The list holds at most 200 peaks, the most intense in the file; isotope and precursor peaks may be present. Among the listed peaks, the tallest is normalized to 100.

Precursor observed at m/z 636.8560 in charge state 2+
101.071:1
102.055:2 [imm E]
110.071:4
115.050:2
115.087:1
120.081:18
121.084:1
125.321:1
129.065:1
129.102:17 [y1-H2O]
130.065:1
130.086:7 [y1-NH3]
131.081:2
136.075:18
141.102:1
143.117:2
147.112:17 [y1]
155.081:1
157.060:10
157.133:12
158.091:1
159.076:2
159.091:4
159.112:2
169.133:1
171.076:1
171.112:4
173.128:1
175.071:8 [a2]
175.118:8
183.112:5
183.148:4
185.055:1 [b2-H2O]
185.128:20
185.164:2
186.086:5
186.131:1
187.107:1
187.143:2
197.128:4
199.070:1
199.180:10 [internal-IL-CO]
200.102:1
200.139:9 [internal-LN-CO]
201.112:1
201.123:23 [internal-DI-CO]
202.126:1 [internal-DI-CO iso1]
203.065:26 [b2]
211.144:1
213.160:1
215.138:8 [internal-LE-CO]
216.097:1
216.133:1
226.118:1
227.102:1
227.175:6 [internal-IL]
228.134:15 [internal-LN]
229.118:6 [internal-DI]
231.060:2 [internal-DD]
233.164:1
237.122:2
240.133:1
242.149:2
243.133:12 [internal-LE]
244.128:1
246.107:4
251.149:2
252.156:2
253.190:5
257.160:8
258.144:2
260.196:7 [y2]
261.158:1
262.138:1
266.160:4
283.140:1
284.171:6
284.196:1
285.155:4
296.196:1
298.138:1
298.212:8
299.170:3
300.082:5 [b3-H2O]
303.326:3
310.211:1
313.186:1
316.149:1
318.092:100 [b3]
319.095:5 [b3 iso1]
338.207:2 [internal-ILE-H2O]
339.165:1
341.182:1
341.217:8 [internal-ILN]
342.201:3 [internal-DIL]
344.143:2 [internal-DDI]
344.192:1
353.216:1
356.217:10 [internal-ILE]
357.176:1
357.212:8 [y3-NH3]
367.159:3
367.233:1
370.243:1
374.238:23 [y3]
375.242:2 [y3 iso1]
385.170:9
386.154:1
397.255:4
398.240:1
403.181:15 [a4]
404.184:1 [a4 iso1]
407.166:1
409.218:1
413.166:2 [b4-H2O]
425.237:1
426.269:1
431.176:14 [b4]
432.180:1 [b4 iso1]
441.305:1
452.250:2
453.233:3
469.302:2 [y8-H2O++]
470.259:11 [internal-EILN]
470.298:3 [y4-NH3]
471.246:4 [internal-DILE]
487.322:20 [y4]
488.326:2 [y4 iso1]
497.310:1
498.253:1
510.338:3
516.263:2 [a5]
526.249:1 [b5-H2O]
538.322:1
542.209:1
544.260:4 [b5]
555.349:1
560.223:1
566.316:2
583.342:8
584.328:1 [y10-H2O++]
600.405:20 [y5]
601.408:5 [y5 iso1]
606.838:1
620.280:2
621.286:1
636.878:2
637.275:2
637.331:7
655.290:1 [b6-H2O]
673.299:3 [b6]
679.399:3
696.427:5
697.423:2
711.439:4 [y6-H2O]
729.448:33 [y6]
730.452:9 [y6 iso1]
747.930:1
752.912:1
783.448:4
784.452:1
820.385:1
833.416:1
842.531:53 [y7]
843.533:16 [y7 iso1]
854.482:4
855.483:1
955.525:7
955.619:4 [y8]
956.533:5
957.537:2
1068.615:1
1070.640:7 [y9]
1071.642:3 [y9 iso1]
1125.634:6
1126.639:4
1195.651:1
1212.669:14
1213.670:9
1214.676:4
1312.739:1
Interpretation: SDDILEILNIK
Confidence: almost certain
Modified residues: none
Chemical formula: C56H97N13O20
Theoretical neutral mass: 1271.6973 Da
Bond coverage: 9 of 10
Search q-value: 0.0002
Order not shown by the fragments: S1-D2

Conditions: The sample: organism: microbial mat metagenome (Epsilon- and Gammaproteobacteria); material: filamentous microbial biofilm; setting: shallow-water marine gas vent, about 3 m depth; extract: total protein, Laemmli buffer and urea, in-gel trypsin digest; method: label-free nanoLC-MS/MS, C18, Q Exactive HF, data-dependent acquisition. Proteins were cut into peptides with trypsin.